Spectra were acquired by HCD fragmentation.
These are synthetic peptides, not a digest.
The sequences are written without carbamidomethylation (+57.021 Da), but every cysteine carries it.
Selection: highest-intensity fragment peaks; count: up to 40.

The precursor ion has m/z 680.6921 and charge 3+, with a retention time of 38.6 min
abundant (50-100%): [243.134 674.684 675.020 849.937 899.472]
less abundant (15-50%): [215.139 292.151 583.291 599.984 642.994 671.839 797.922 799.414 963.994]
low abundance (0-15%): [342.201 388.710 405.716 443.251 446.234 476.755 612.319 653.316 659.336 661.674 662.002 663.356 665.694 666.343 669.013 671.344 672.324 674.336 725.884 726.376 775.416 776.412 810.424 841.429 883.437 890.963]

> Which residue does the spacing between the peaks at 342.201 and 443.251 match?
They sit 101.050 apart, and that matches threonine (T) (residue mass 101.048).

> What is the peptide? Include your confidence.
LEVTFNLRDAAGGLHSSPR
Est. probability: 0.99

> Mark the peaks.
215.139 is a2, 243.134 is b2, 292.151 is y5++, 342.201 is b3, 405.716 is y8++, 443.251 is b4, 446.234 is y4, 476.755 is y10++, 583.291 is y5, 599.984 is y17+++, 612.319 is y12++, 642.994 is y18+++, 674.684 is precursor-H2O+++, 675.020 is precursor-NH3+++, 725.884 is y14++, 797.922 is b15++, 799.414 is y15++, 810.424 is y8, 841.429 is b16++, 849.937 is y16++, 890.963 is y17-NH3++, 899.472 is y17++, 963.994 is y18++